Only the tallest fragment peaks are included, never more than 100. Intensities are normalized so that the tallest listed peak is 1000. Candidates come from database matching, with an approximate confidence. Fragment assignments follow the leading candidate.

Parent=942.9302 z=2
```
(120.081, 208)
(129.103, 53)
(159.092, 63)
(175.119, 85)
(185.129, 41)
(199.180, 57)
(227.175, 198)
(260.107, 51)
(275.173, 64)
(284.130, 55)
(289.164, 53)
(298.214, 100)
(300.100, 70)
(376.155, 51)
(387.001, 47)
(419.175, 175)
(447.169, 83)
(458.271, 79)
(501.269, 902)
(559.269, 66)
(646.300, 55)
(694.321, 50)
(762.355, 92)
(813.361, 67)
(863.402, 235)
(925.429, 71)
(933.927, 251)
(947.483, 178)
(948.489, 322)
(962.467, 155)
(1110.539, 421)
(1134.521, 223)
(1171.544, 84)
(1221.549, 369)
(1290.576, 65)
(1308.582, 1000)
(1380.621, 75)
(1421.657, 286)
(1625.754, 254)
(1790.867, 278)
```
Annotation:
120.08,immonium F
159.09,immonium W
175.12,y1
260.11,b2
289.16,y2
300.10,b3-NH3
447.17,b4-NH3
559.27,b5-H2O
646.30,b6-H2O
762.36,y6
863.40,y7
933.93,precursor-H2O^2
962.47,y8
1134.52,y10
1221.55,y11
1290.58,y12-H2O
1308.58,y12
1421.66,y13
1625.75,y15
Top candidate: QMGFLSSGDVTSAWENR
Estimated confidence: firm
Next best: none
Molecular formula: C80H121N23O28S
Theoretical neutral mass: 1883.8472 Da
Precursor error: -0.7 ppm
Cleavages seen: 10 of 16
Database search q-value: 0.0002
Protein's organism: Trichoplusia ni
Stretches of unproven order: Q1-M2, G3-F4, G8-D9, S12-E15

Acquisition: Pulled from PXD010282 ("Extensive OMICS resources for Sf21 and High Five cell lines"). The study's record names Spodoptera frugiperda and Trichoplusia ni. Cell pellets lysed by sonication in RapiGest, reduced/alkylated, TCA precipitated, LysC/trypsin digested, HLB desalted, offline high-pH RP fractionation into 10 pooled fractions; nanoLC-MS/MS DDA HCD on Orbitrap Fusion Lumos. Conditions of this sample: strain: High Five; material: cells; extract: tryptic peptides, high pH reversed-phase prefractionated; method: MaxQuant Andromeda peak list, HCD FTMS. Protease used: trypsin. Fragments with a clear isotope pattern were recalculated as singly charged ions.